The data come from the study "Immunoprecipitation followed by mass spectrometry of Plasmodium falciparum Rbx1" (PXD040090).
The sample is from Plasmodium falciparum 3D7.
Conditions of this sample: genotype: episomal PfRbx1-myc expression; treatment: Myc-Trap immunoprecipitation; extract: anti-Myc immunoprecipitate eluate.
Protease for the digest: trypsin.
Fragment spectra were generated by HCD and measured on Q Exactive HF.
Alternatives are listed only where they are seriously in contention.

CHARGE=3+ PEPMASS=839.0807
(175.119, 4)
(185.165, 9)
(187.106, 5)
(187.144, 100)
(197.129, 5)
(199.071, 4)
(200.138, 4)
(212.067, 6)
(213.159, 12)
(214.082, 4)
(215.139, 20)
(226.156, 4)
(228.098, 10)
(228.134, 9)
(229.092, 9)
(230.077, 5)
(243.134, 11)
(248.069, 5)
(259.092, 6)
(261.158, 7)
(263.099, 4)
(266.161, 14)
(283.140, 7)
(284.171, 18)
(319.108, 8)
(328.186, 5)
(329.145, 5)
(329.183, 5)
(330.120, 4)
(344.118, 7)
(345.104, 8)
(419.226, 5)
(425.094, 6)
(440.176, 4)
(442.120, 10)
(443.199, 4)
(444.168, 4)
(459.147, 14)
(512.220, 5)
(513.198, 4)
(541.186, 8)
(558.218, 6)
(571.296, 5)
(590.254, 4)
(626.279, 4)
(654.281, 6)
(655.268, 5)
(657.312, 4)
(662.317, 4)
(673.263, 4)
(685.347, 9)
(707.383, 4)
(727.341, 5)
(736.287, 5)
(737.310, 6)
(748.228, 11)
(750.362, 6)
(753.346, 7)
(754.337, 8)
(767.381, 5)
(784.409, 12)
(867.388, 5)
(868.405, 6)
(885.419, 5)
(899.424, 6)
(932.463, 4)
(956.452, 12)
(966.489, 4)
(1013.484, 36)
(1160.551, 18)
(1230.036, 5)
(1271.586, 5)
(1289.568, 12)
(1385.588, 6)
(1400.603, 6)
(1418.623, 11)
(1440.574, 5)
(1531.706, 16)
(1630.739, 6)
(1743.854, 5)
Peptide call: TINNDDVLVLEEFGGDVNC(pam)IHK [0.75]
Neutral mass: 2514.220 Da
Marked peaks: 185.165 -> int. VL-CO | 187.144 -> a2 | 197.129 -> b2-H2O | 200.138 -> int. IN-CO | 213.159 -> int. VL | 215.139 -> b2 | 228.134 -> int. IN | 229.092 -> int. NN | 230.077 -> int. ND | 243.134 -> int. LE | 259.092 -> int. EE | 266.161 -> y2-H2O | 284.171 -> y2 | 328.186 -> int. DVL | 329.145 -> int. DVN | 329.183 -> b3 | 344.118 -> int. NND | 345.104 -> int. NDD | 444.168 -> int. NDDV | 459.147 -> int. NNDD | 571.296 -> y4 | 655.268 -> b6-H2O | 673.263 -> b6 | 685.347 -> y5 | 754.337 -> b7-H2O | 767.381 -> y6-NH3 | 784.409 -> y6 | 868.405 -> b8-NH3 | 885.419 -> b8 | 899.424 -> y7 | 956.452 -> y8 | 966.489 -> b9-H2O | 1013.484 -> y9 | 1160.551 -> y10 | 1271.586 -> y11-H2O | 1289.568 -> y11 | 1400.603 -> y12-H2O | 1418.623 -> y12 | 1531.706 -> y13 | 1743.854 -> y15